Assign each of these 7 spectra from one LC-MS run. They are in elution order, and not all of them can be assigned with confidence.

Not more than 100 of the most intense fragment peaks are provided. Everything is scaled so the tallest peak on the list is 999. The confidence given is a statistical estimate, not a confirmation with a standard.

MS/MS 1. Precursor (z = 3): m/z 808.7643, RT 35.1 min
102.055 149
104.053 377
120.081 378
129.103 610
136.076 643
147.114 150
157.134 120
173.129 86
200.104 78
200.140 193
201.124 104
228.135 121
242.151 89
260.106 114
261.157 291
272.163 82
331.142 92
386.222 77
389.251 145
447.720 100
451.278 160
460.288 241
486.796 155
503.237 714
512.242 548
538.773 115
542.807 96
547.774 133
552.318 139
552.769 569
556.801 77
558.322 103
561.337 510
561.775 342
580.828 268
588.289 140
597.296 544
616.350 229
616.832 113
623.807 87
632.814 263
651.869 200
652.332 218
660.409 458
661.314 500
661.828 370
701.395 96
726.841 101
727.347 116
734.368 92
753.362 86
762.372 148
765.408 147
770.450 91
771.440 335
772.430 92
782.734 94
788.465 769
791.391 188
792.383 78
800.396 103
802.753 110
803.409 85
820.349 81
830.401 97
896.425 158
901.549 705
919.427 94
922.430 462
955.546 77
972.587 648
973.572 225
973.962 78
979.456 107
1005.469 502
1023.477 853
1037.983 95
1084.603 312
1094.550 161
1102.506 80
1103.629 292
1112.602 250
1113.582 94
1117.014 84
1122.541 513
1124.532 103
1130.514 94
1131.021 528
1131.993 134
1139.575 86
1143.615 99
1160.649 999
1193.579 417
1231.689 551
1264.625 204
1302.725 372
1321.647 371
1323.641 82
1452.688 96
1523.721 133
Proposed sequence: FAIRDMGMTVAAGMAIQVTAKNK
Certainty: 99%
Alternative assignments: none found
Elemental formula: C104H178N30O30S3 | Theoretical neutral mass: 2423.2487 Da | Mass error: +9.2 ppm | Matched intensity: 75% | Order not fixed by the main ion series: F1-M6
Ions assigned: {"104.053": "immonium M", "120.081": "immonium F", "129.103": "y1-18", "147.114": "y1", "173.129": "int TV-28", "200.104": "int AAG", "200.140": "int AK", "201.124": "int TV", "228.135": "int QV", "242.151": "int IQ", "260.106": "int AGM", "261.157": "y2", "272.163": "y5-18(2+)", "331.142": "int AAGM", "386.222": "y7-17(2+)", "389.251": "y3", "451.278": "y8(2+)", "460.288": "y4", "486.796": "y9(2+)", "503.237": "b9-18(2+)", "512.242": "b9(2+)", "552.318": "y10(2+)", "552.769": "b10-18(2+)", "561.337": "y5", "561.775": "b10(2+)", "580.828": "y11(2+)", "588.289": "b11-18(2+)", "597.296": "b11(2+)", "616.350": "y12(2+)", "623.807": "b12-18(2+)", "632.814": "b12(2+)", "651.869": "y13(2+)", "660.409": "y6", "701.395": "y14(2+)", "726.841": "b14(2+)", "727.347": "b14(2+) 13C", "734.368": "b6", "753.362": "b15-18(2+)", "762.372": "b15(2+)", "770.450": "y7-18", "771.440": "y7-17", "788.465": "y7", "791.391": "b7", "802.753": "precursor-18(3+)", "901.549": "y8", "922.430": "b8", "972.587": "y9", "1005.469": "b9-18", "1023.477": "b9", "1094.550": "a10", "1103.629": "y10", "1122.541": "b10", "1139.575": "b22(2+)", "1143.615": "y11-17", "1160.649": "y11", "1193.579": "b11", "1231.689": "y12", "1264.625": "b12", "1302.725": "y13", "1321.647": "b13", "1452.688": "b14", "1523.721": "b15"}

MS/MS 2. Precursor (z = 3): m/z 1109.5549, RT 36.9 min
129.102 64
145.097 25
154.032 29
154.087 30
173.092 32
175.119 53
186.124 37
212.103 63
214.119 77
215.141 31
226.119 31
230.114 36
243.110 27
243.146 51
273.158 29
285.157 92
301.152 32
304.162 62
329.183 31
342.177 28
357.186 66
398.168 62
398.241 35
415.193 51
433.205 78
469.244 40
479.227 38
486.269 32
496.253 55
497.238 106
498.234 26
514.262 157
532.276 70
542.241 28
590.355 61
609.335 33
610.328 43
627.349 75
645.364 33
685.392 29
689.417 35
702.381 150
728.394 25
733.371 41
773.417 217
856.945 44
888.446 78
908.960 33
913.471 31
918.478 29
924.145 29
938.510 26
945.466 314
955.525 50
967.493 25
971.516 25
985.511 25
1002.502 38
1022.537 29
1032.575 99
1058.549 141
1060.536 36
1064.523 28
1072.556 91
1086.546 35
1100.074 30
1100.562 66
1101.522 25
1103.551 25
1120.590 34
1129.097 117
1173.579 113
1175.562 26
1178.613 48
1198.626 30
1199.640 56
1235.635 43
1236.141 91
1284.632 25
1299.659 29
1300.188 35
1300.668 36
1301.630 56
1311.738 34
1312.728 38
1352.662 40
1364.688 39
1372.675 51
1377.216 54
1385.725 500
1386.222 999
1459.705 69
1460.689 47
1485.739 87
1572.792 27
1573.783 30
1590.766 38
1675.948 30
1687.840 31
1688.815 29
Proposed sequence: NKNPGIYALSEEVSFNSETDVPAIKEFAEK
Certainty: 60%
Alternative assignments: none found
Ions assigned: {"129.102": "y1-18", "226.119": "b2-17", "243.146": "b2", "304.162": "b6-17(2+)", "329.183": "y3-18", "357.186": "b3", "486.269": "b9(2+)", "918.478": "y8-17", "971.516": "b9", "1032.575": "y9", "1058.549": "b10", "1103.551": "precursor-18(3+)", "1352.662": "b25(2+)", "1459.705": "y13-17", "1485.739": "y27(2+)", "1590.766": "b29(2+)"}

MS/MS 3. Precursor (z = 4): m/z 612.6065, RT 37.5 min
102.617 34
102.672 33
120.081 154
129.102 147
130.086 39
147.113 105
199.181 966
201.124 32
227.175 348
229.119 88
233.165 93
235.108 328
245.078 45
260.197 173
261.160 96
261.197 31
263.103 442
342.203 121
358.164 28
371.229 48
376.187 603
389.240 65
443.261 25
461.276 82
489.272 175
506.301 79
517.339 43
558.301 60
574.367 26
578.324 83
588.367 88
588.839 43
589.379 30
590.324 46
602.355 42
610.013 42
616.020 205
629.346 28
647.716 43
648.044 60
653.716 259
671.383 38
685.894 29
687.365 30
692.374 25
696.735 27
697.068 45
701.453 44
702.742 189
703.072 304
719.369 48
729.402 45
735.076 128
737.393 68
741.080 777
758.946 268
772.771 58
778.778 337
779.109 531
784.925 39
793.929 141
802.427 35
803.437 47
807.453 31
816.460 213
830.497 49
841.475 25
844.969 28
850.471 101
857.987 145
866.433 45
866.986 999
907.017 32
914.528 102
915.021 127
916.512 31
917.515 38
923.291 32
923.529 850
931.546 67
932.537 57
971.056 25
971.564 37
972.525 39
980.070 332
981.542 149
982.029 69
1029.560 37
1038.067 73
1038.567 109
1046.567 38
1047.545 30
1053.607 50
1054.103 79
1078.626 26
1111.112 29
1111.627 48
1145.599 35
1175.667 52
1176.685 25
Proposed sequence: ILDFLITDGRKPFTEIAKELK
Certainty: 99%
Alternative assignments: none found
Elemental formula: C114H187N27O32 | Theoretical neutral mass: 2446.3835 Da | Mass error: +5.4 ppm | Matched intensity: 81% | Order not fixed by the main ion series: G9-K11
Ions assigned: {"120.081": "immonium F", "129.102": "y1-18", "130.086": "y1-17", "147.113": "y1", "199.181": "a2", "201.124": "int LD-28", "227.175": "b2", "229.119": "int LD", "233.165": "int FL-28", "235.108": "int DF-28", "260.197": "y2", "261.160": "int FL", "263.103": "int DF", "342.203": "b3", "371.229": "y3-18", "376.187": "int LDF", "389.240": "y3", "461.276": "a4", "489.272": "b4", "506.301": "y13(3+)", "517.339": "y4", "578.324": "y15(3+)", "588.367": "y5", "602.355": "b5", "616.020": "y16(3+)", "653.716": "y17(3+)", "701.453": "y6", "702.742": "y18(3+)", "703.072": "y18(3+) 13C", "741.080": "y19(3+)", "758.946": "y13(2+)", "778.778": "y20(3+)", "779.109": "y20(3+) 13C", "807.453": "y14-18(2+)", "816.460": "y14(2+)", "830.497": "y7", "857.987": "y15-18(2+)", "866.986": "y15(2+)", "914.528": "y8-17", "915.021": "y16-17(2+)", "923.529": "y16(2+)", "931.546": "y8", "971.056": "y17-18(2+)", "971.564": "y17-17(2+)", "980.070": "y17(2+)", "1053.607": "y18(2+)", "1054.103": "y18(2+) 13C", "1078.626": "y9", "1111.112": "y19(2+)", "1175.667": "y10"}

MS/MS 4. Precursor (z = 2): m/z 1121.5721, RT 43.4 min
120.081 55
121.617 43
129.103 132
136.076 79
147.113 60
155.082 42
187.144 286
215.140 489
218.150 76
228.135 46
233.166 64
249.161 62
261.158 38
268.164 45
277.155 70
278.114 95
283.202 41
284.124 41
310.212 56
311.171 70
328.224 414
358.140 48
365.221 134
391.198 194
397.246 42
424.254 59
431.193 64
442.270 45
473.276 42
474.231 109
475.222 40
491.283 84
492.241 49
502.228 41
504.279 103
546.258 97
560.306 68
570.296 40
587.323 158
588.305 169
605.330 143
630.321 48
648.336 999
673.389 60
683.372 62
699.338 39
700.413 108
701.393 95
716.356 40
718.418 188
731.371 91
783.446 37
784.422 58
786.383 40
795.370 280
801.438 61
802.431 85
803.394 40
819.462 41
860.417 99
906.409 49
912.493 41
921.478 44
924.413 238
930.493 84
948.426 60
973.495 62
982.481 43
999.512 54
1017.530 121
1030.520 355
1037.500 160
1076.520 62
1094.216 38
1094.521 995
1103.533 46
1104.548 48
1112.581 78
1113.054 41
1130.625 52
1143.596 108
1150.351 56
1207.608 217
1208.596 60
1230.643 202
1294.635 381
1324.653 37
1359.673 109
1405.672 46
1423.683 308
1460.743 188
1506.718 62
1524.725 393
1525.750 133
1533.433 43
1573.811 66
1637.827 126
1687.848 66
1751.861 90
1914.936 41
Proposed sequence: TILYNLTESIGLEM[Oxidation]PGEFAK
Certainty: 99%
Alternative assignments: none found
Elemental formula: C101H160N22O33S | Theoretical neutral mass: 2241.1239 Da | Mass error: +2.6 ppm | Matched intensity: 79% | Order not fixed by the main ion series: T1-I2, P15-E17
Ions assigned: {"120.081": "immonium F", "129.103": "y1-18", "136.076": "immonium Y", "147.113": "y1", "155.082": "int PG", "187.144": "a2", "215.140": "b2", "218.150": "y2", "228.135": "int NL", "249.161": "int LY-28", "277.155": "int LY", "278.114": "int YN", "284.124": "int PGE", "310.212": "b3-18", "328.224": "b3", "365.221": "y3", "391.198": "int LYN", "431.193": "int PGEF", "473.276": "b4-18", "491.283": "b4", "502.228": "int PGEFA", "504.279": "int ILYN", "587.323": "b5-18", "588.305": "b5-17", "605.330": "b5", "630.321": "y6-18", "648.336": "y6", "700.413": "b6-18", "701.393": "b6-17", "718.418": "b6", "731.371": "y7-64", "795.370": "y7", "802.431": "b7-17", "819.462": "b7", "860.417": "y8-64", "906.409": "y8-18", "924.413": "y8", "930.493": "b8-18", "973.495": "y9-64", "1017.530": "b9-18", "1030.520": "y10-64", "1037.500": "y9", "1076.520": "y10-18", "1094.521": "y10", "1112.581": "precursor-18(2+)", "1113.054": "precursor-17(2+)", "1130.625": "b10-18", "1207.608": "y11", "1230.643": "y12-64", "1294.635": "y12", "1405.672": "y13-18", "1423.683": "y13", "1506.718": "y14-18", "1524.725": "y14", "1573.811": "y15-64", "1637.827": "y15", "1687.848": "y16-64", "1751.861": "y16", "1914.936": "y17"}

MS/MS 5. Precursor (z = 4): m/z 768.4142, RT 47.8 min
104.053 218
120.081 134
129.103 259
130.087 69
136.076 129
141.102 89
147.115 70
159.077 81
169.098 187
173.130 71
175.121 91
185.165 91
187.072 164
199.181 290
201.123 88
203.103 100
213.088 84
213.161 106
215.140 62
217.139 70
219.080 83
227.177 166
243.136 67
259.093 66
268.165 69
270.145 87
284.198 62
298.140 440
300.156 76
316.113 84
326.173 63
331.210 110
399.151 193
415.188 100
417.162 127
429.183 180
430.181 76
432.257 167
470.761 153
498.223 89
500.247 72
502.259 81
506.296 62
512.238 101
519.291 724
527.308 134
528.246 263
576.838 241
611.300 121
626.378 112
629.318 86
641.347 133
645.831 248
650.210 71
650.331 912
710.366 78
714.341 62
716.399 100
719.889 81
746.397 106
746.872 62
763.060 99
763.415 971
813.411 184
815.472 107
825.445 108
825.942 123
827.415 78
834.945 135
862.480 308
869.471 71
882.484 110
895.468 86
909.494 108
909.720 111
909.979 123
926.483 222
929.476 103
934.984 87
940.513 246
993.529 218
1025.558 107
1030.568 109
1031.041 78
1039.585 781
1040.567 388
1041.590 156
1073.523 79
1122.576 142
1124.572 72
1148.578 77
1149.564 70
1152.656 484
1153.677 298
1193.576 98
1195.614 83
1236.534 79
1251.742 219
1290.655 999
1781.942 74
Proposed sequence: IIGNDKVEAVLVGEETIPAEMVIMSTGVR
Certainty: 99%
Alternative assignments: none found
Elemental formula: C133H228N34O44S2 | Theoretical neutral mass: 3069.6090 Da | Mass error: +6.1 ppm | Matched intensity: 63% | Order not fixed by the main ion series: N4-E8, G13-I17, P18-A19, G27-V28
Ions assigned: {"104.053": "immonium M", "141.102": "int PA-28", "159.077": "int TG", "169.098": "int PA", "175.121": "y1", "185.165": "int VL-28", "187.072": "int GE", "199.181": "a2", "213.161": "int VL", "215.140": "int TI", "219.080": "int MS", "227.177": "b2", "259.093": "int EE", "284.198": "b3", "298.140": "int PAE", "300.156": "int VEA", "316.113": "int GEE", "331.210": "y3", "417.162": "int GEET", "429.183": "int PAEM", "432.257": "y4", "470.761": "b9(2+)", "502.259": "y5-17", "519.291": "y5", "576.838": "b11(2+)", "626.378": "b12(2+)", "645.831": "y12(2+)", "650.331": "y6", "746.397": "y7-17", "763.415": "y7", "825.445": "b16-18(2+)", "825.942": "b16-17(2+)", "862.480": "y8", "869.471": "b8", "882.484": "b17-17(2+)", "940.513": "b9", "993.529": "y9", "1030.568": "b20-18(2+)", "1031.041": "b20-17(2+)", "1039.585": "b10", "1122.576": "y10", "1152.656": "b11", "1251.742": "b12", "1290.655": "y12"}

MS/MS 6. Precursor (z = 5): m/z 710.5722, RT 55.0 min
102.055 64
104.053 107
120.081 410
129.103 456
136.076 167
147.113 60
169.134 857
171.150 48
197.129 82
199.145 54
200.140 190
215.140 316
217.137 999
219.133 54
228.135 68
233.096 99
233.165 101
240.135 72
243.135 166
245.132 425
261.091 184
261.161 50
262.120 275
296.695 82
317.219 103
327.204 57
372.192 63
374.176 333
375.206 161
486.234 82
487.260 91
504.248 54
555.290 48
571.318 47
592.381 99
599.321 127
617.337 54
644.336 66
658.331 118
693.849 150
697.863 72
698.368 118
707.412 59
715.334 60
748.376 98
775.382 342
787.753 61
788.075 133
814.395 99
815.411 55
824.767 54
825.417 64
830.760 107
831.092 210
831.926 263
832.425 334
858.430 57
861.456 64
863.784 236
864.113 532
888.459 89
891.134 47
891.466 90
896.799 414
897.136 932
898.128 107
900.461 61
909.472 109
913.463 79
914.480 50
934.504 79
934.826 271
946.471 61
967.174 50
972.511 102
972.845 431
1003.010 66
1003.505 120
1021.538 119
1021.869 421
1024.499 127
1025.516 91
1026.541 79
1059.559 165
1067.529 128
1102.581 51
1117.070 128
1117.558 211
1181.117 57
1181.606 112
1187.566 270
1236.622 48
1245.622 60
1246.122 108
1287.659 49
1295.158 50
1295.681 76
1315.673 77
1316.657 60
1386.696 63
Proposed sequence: LMELFNIVVEKVENDIIYAKYDSDDFKVAK
Certainty: 99%
Alternative assignments: none found
Elemental formula: C163H254N36O50S | Theoretical neutral mass: 3547.8160 Da | Mass error: +2.4 ppm | Matched intensity: 73% | Order not fixed by the main ion series: L1-M2, N14-D15, S23-D24, F26-K27, V28-A29
Ions assigned: {"102.055": "immonium E", "104.053": "immonium M", "120.081": "immonium F", "129.103": "y1-18", "136.076": "immonium Y", "147.113": "y1", "171.150": "int VV-28", "199.145": "int VV", "200.140": "y2-18", "215.140": "int EL-28", "217.137": "a2", "228.135": "int NI", "233.096": "int ME-28", "233.165": "int LF-28", "243.135": "int EL", "245.132": "b2", "261.091": "int ME", "261.161": "int LF", "262.120": "int FN", "296.695": "y5(2+)", "317.219": "y3", "327.204": "int NIV", "374.176": "b3", "375.206": "int LFN", "487.260": "b4", "504.248": "int ELFN", "592.381": "y5", "658.331": "y11(2+)", "693.849": "y12(2+)", "707.412": "y6", "748.376": "b6", "775.382": "y13(2+)", "787.753": "y20(3+)", "830.760": "y21(3+)", "831.092": "y21(3+) 13C", "831.926": "y14(2+)", "832.425": "y14(2+) 13C", "861.456": "b7", "863.784": "y22(3+)", "864.113": "y22(3+) 13C", "888.459": "y15(2+)", "891.466": "y8-18", "896.799": "y23(3+)", "897.136": "y23(3+) 13C", "909.472": "y8", "934.504": "y24(3+)", "972.511": "y25(3+)", "1003.010": "y17(2+)", "1003.505": "y17(2+) 13C", "1021.538": "y26(3+)", "1021.869": "y26(3+) 13C", "1024.499": "y9", "1067.529": "y18(2+)", "1117.070": "y19(2+)", "1181.117": "y20(2+)", "1187.566": "y10", "1236.622": "y21-18(2+)", "1245.622": "y21(2+)", "1246.122": "y21(2+) 13C", "1295.158": "y22(2+)", "1315.673": "y11", "1386.696": "y12"}

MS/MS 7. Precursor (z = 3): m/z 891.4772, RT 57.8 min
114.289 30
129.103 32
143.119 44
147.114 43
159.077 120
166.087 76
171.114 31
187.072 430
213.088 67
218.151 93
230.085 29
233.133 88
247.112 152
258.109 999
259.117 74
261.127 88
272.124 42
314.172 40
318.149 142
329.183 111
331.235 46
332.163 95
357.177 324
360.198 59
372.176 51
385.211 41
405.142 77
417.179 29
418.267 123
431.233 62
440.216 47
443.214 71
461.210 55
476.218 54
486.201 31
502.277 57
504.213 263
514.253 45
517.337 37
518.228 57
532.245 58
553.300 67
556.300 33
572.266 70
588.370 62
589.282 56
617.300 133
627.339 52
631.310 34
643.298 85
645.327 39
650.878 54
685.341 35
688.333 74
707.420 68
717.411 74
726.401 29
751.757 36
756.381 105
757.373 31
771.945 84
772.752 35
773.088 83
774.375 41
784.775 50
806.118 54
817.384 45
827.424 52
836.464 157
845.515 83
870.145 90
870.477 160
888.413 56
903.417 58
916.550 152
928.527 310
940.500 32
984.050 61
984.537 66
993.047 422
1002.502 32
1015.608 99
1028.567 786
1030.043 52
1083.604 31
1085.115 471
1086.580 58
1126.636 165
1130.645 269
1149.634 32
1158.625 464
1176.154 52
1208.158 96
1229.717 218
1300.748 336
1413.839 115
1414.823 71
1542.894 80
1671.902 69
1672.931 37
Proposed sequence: DAAVM[Oxidation]LAEALEEIAVDVAKEAVSLAK
Certainty: 99%
Alternative assignments: none found
Elemental formula: C116H198N28O41S | Theoretical neutral mass: 2671.3990 Da | Mass error: +4.0 ppm | Matched intensity: 82% | Order not fixed by the main ion series: D1-A2
Ions assigned: {"129.103": "y1-18", "143.119": "int AV-28", "147.114": "y1", "159.077": "a2", "171.114": "int AV", "187.072": "b2", "218.151": "y2", "233.133": "int M[Oxidation]L-28", "247.112": "int VM[Oxidation]", "258.109": "b3", "261.127": "int M[Oxidation]L", "272.124": "int AEA", "314.172": "int LAE", "318.149": "int AVM[Oxidation]", "329.183": "a4", "331.235": "y3", "332.163": "int M[Oxidation]LA", "357.177": "b4", "360.198": "int VM[Oxidation]L", "372.176": "int LEE", "385.211": "int LAEA", "418.267": "y4", "431.233": "int AVM[Oxidation]L", "440.216": "b5-64", "443.214": "int EALE", "461.210": "int M[Oxidation]LAE", "476.218": "a5", "486.201": "b5-18", "504.213": "b5", "517.337": "y5", "553.300": "b6-64", "588.370": "y6", "617.300": "b6", "650.878": "y13(2+)", "688.333": "b7", "707.420": "y14(2+)", "717.411": "y7", "771.945": "y15(2+)", "817.384": "b8", "836.464": "y16(2+)", "845.515": "y8", "870.145": "precursor-64(3+)", "870.477": "precursor-64(3+) 13C", "888.413": "b9", "916.550": "y9", "928.527": "y18(2+)", "984.050": "y19-18(2+)", "984.537": "y19-17(2+)", "993.047": "y19(2+)", "1015.608": "y10", "1028.567": "y20(2+)", "1085.115": "y21(2+)", "1130.645": "y11", "1149.634": "y22-18(2+)", "1158.625": "y22(2+)", "1176.154": "y23-64(2+)", "1208.158": "y23(2+)", "1229.717": "y12", "1300.748": "y13", "1413.839": "y14", "1542.894": "y15", "1671.902": "y16"}

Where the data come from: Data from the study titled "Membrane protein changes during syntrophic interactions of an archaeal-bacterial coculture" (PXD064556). Organisms in this study: Nitratidesulfovibrio vulgaris str. Hildenborough and Methanococcus maripaludis S2. Peptides were produced with trypsin as the protease. Spectra were acquired by HCD fragmentation; the instrument was Orbitrap Exploris 480.